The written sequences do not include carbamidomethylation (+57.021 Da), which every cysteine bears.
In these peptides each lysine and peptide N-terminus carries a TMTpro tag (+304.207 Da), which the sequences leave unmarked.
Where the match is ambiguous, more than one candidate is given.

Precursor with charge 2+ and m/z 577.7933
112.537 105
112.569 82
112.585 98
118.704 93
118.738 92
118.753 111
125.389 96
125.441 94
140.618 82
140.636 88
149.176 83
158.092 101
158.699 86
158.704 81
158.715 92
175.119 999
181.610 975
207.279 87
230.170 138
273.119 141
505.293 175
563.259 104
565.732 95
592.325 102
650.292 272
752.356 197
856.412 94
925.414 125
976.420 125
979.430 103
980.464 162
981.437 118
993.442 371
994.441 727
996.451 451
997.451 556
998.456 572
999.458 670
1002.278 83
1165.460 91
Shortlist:
- AESCLDR 0.95
PTMs: only the fixed ones | Calculated mass: 1153.5722 Da | Matched intensity: 25% | Taxon: Homo sapiens | Observed mass: 1153.572 Da | Order not shown by the fragments: A1-E2, L5-D6
Peak assignments: y1 +R (175.119) | y4 +CLD (563.259) | y5 +S (650.292) | b2 +AE (505.293) | b3 +S (592.325) | b4 +C (752.356) | b6 +LD (980.464) | y1-NH3 (158.092) | y2-NH3 (273.119)

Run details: Sampled organism(s): Homo sapiens. Sample conditions: material: Merkel cell carcinoma cells. The digest was prepared with trypsin. MS/MS on Orbitrap Eclipse, fragmentation by HCD.